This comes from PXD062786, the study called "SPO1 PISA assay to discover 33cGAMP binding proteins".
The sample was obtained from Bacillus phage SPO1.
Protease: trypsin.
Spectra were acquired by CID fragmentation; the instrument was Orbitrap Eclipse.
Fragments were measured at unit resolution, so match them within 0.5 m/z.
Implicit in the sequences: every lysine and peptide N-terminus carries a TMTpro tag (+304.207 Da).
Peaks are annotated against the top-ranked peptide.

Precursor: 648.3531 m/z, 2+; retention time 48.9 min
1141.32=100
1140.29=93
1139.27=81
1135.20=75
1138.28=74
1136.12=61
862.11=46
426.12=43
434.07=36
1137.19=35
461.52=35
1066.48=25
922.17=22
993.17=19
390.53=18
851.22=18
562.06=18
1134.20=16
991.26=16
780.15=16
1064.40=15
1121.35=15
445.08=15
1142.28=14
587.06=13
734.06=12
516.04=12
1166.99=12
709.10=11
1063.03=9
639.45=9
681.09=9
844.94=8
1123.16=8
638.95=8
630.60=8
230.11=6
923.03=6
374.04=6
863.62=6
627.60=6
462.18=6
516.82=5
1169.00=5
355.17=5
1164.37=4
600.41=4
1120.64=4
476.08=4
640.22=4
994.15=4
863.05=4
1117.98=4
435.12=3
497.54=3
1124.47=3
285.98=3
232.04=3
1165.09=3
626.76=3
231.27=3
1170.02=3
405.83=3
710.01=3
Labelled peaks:
232.04  y2 +GR
374.04  y4 +AA
445.08  y5 +A
516.04  y6 +A
587.06  y7 +A
734.06  y8 +F
862.11  y9 +Q
434.07  b1 +E
562.06  b2 +Q
709.10  b3 +F
780.15  b4 +A
851.22  b5 +A
922.17  b6 +A
993.17  b7 +A
1064.40  b8 +A
1121.35  b9 +G
285.98  y3-NH3
681.09  a3
639.45  p-H2O²⁺
435.12  b1 isotope
710.01  b3 isotope
863.05  y9 isotope
923.03  b6 isotope
994.15  b7 isotope
Suggested sequence: EQFAAAAAGR - high, 99%
Mods: only the fixed ones
Elemental formula: C50[13C]7H91N15[15N]2O17
Monoisotopic mass: 1294.6954 Da
Precursor mass error: -2.9 ppm
Bonds covered: 9 of 9
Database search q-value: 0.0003
Precursor neutral mass: 1294.692 Da
Residues whose order the peaks leave open: none